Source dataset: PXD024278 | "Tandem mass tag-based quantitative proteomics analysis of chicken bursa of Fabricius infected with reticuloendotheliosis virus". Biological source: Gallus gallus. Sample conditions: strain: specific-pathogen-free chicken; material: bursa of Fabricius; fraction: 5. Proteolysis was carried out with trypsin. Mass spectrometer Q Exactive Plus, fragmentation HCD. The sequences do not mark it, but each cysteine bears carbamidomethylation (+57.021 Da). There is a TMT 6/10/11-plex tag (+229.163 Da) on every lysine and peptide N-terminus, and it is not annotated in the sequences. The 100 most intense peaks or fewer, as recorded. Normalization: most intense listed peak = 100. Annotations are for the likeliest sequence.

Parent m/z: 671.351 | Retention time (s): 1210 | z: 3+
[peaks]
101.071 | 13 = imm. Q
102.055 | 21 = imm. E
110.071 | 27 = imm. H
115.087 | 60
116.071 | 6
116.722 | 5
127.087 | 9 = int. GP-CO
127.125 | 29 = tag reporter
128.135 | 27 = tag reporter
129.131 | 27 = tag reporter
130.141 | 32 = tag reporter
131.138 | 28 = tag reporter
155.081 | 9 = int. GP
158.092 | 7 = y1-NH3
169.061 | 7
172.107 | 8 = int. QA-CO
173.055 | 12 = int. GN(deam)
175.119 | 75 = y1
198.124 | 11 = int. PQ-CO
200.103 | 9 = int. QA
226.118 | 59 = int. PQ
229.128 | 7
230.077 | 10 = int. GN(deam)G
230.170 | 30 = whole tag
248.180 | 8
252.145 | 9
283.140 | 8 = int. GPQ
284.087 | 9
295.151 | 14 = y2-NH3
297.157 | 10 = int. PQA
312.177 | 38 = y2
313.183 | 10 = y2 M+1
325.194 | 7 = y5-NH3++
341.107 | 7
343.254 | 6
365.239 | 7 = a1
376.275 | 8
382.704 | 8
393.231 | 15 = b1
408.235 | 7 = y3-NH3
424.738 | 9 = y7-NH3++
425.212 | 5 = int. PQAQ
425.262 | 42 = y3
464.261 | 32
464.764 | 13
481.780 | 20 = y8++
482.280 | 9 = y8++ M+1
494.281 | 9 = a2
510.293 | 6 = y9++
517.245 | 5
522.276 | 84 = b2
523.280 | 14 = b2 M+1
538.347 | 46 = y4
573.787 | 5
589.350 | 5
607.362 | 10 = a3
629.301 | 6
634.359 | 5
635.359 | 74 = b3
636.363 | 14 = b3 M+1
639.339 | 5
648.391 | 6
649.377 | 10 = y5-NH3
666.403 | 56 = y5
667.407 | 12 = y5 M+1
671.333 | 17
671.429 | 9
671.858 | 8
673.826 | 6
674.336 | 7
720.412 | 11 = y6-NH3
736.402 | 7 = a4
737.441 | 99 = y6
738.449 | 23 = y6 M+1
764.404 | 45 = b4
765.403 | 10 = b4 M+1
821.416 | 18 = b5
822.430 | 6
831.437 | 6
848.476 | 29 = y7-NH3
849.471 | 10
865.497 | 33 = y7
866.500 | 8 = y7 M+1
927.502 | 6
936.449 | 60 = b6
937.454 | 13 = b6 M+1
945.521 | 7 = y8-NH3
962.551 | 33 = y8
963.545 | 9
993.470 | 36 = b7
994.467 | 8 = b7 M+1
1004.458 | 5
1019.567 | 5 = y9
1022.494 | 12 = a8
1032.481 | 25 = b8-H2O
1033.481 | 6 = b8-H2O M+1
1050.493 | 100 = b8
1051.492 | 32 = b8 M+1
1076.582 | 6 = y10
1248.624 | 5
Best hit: YEIEGN(deam)GGPQAQLLHR (very strong)
Modifications: deamidation on N6
Chemical formula: C85[13C]4H139N24[15N]O28
Matched intensity: 83%
Cleavages seen: 15 of 15
From protein: Niban apoptosis regulator 2 (FAM129B, A0A8V1AM04)
Residues: 88-103
Species: Gallus gallus
Measured neutral mass: 2011.031 Da
Residues the ladder does not order: none